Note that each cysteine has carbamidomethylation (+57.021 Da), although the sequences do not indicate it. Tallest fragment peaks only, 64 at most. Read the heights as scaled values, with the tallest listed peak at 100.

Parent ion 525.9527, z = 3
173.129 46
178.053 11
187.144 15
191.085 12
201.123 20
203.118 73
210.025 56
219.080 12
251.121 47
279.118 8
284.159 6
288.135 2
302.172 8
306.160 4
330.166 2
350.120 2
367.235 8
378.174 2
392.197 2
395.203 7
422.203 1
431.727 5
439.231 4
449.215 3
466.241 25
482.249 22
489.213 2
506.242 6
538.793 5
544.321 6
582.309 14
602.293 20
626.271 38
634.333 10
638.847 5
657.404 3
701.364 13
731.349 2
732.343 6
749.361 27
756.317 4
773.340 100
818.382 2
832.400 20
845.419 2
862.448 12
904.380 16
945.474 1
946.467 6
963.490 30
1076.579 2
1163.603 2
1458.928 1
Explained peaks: 392.20 -> y3 +NMK, 506.24 -> y4 +N, 634.33 -> y5 +K, 749.36 -> y6 +D, 862.45 -> y7 +I, 431.73 -> y7 2+, 963.49 -> y8 +T, 482.25 -> y8 2+, 1076.58 -> y9 +I, 538.79 -> y9 2+, 1163.60 -> y10 +S, 582.31 -> y10 2+, 638.85 -> y11 2+ +I, 489.21 -> y4-NH3, 731.35 -> y6-H2O, 732.34 -> y6-NH3, 845.42 -> y7-NH3, 945.47 -> y8-H2O, 946.47 -> y8-NH3, 284.16 -> int(SIT-H2O), 302.17 -> int(SIT), 330.17 -> int(TID)
ID: EGLISITIDKNNMK (99%)
Formula: C67H118N18O23S
Theoretical neutral mass: 1574.8338 Da
Error: +1.6 ppm
Bonds covered: 9 of 13
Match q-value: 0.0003

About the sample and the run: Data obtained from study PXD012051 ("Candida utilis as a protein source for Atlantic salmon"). Sample origin: Salmo salar. Sample details: material: blood plasma. Cleavage enzyme: trypsin. Spectrometer: Q Exactive.